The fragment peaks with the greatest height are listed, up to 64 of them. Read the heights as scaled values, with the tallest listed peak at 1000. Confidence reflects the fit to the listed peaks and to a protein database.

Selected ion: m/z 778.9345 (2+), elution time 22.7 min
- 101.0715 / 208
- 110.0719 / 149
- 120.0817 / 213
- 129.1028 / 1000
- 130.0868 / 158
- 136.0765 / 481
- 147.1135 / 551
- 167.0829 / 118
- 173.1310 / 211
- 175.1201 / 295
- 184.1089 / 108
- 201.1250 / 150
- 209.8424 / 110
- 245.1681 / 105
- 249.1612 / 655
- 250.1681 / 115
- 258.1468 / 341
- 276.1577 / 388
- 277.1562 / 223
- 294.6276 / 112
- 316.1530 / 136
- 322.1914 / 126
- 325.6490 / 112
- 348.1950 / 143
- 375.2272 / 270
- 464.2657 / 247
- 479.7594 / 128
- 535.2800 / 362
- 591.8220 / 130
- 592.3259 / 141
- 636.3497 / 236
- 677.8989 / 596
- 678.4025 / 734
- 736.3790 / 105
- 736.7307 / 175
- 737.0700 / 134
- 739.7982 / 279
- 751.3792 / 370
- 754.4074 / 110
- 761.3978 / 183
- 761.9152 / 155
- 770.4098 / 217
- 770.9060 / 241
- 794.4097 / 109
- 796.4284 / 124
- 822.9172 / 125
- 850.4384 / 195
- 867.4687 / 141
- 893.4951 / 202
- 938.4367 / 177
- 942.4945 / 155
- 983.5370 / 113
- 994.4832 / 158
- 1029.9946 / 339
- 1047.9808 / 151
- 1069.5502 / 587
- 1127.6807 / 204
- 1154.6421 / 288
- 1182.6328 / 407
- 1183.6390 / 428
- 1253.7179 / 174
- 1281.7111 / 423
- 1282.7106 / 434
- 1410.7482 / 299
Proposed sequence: SDLPRPQFQIVEK
Match probability: 99%
Precursor error: +11.9 ppm
Matched intensity: 52%
Protein: Tetratricopeptide repeat protein (DEACI_1935, A0A8S0WY42)
Position in protein: 47-59
Order taken from the database: S1-D2, P4-Q9
What each peak is:
- 101.0715 / 208 <Q immonium>
- 110.0719 / 149 <?>
- 120.0817 / 213 <F immonium>
- 129.1028 / 1000 <y1-18>
- 130.0868 / 158 <y1-17>
- 136.0765 / 481 <?>
- 147.1135 / 551 <y1>
- 167.0829 / 118 <?>
- 173.1310 / 211 <?>
- 175.1201 / 295 <?>
- 184.1089 / 108 <?>
- 201.1250 / 150 <?>
- 209.8424 / 110 <?>
- 245.1681 / 105 <?>
- 249.1612 / 655 <?>
- 250.1681 / 115 <?>
- 258.1468 / 341 <y2-18>
- 276.1577 / 388 <y2>
- 277.1562 / 223 <?>
- 294.6276 / 112 <?>
- 316.1530 / 136 <b3>
- 322.1914 / 126 <?>
- 325.6490 / 112 <?>
- 348.1950 / 143 <?>
- 375.2272 / 270 <y3>
- 464.2657 / 247 <?>
- 479.7594 / 128 <?>
- 535.2800 / 362 <b9^2>
- 591.8220 / 130 <b10^2>
- 592.3259 / 141 <b10^2 M+1>
- 636.3497 / 236 <?>
- 677.8989 / 596 <y11^2>
- 678.4025 / 734 <y11^2 M+1>
- 736.3790 / 105 <?>
- 736.7307 / 175 <?>
- 737.0700 / 134 <?>
- 739.7982 / 279 <?>
- 751.3792 / 370 <?>
- 754.4074 / 110 <PRPQFQ internal>
- 761.3978 / 183 <?>
- 761.9152 / 155 <?>
- 770.4098 / 217 <?>
- 770.9060 / 241 <?>
- 794.4097 / 109 <?>
- 796.4284 / 124 <?>
- 822.9172 / 125 <?>
- 850.4384 / 195 <?>
- 867.4687 / 141 <?>
- 893.4951 / 202 <?>
- 938.4367 / 177 <?>
- 942.4945 / 155 <?>
- 983.5370 / 113 <?>
- 994.4832 / 158 <?>
- 1029.9946 / 339 <?>
- 1047.9808 / 151 <?>
- 1069.5502 / 587 <b9>
- 1127.6807 / 204 <?>
- 1154.6421 / 288 <a10>
- 1182.6328 / 407 <b10>
- 1183.6390 / 428 <b10 M+1>
- 1253.7179 / 174 <a11>
- 1281.7111 / 423 <b11>
- 1282.7106 / 434 <b11 M+1>
- 1410.7482 / 299 <b12>

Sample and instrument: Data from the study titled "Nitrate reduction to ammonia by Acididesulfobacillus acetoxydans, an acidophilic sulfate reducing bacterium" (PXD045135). Sample organism: Acididesulfobacillus acetoxydans. Sample conditions: strain: DSM 29876; material: cells; medium: anoxic basal medium with glycerol and yeast extract; time: mid-exponential phase; treatment: nitrate as electron acceptor (20 mM nitrate). Cleavage enzyme: trypsin. Mass spectrometer Orbitrap Exploris 480, fragmentation HCD.